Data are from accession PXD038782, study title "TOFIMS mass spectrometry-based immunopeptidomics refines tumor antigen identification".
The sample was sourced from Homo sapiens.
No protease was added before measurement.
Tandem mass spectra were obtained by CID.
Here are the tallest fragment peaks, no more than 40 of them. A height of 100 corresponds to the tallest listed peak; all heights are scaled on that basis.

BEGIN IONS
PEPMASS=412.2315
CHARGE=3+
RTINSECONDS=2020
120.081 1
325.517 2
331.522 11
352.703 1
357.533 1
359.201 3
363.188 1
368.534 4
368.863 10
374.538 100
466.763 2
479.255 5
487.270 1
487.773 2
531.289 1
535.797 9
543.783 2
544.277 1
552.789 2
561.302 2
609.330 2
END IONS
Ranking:
1. FPRFRNREL (fairly confident)
Modifications: none; Calculated monoisotopic mass: 1233.6731 Da; Mass error: -0.3 ppm; Backbone bonds with an ion: 2 of 8; Protein match: Protein sel-1 homolog 3 (SEL1L3, Q68CR1); Organism: Homo sapiens; Measured neutral mass: 1233.673 Da; Order taken from the database: F1-R5, N6-R7, E8-L9
Peaks accounted for: 120.081 is F immonium | 352.703 is b5²⁺ | 479.255 is b7-NH3²⁺ | 487.270 is y7-NH3²⁺ | 487.773 is b7²⁺ | 531.289 is y4 | 535.797 is y8-NH3²⁺ | 543.783 is b8-NH3²⁺